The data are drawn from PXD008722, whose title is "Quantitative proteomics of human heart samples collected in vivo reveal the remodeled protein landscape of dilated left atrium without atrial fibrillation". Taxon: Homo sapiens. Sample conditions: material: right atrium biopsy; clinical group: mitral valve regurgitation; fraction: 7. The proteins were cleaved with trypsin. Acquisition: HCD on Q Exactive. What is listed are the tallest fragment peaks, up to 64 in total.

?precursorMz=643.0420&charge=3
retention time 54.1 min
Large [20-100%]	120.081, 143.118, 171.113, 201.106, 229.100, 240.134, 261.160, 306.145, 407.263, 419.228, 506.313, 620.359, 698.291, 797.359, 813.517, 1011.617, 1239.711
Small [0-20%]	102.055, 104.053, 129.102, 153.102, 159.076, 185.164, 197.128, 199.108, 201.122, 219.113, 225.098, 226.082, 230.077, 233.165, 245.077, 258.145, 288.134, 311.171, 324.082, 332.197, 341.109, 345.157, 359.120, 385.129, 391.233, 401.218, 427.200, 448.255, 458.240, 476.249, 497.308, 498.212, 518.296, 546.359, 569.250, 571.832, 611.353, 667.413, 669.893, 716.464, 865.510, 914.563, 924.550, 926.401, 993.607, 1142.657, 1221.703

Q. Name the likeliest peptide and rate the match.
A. GISAFLVPMPTPGLTLGKK, probability 99%

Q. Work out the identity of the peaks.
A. 104.053 -> imm M, 120.081 -> imm F, 129.102 -> y1-H2O, 143.118 -> a2, 153.102 -> b2-H2O, 159.076 -> internal SA, 171.113 -> b2, 197.128 -> internal VP, 199.108 -> internal PT, 201.106 -> internal PM-CO, 201.122 -> internal IS, 219.113 -> internal AF, 229.100 -> internal PM, 233.165 -> internal FL-CO, 240.134 -> b3-H2O, 258.145 -> b3, 261.160 -> internal FL, 288.134 -> internal SAF-H2O, 306.145 -> internal SAF, 311.171 -> b4-H2O, 332.197 -> internal AFL, 407.263 -> y8++, 419.228 -> internal ISAF, 427.200 -> internal PMPT, 448.255 -> a5, 458.240 -> b5-H2O, 476.249 -> b5, 497.308 -> y10-H2O++, 506.313 -> y10++, 546.359 -> y5, 571.832 -> y11++, 611.353 -> y12-H2O++, 620.359 -> y12++, 669.893 -> y13++, 716.464 -> y7, 813.517 -> y8, 914.563 -> y9, 993.607 -> y10-H2O, 1011.617 -> y10, 1142.657 -> y11, 1221.703 -> y12-H2O, 1239.711 -> y12

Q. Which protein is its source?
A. Short-chain specific acyl-CoA dehydrogenase, mitochondrial (ACADS, P16219), residues 209 to 227.

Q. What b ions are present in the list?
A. b2, b3 and b5.

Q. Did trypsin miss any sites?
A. missed=1; after K18.

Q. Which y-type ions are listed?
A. y5, y7, y8, y9, y10, y11, y12 and y13.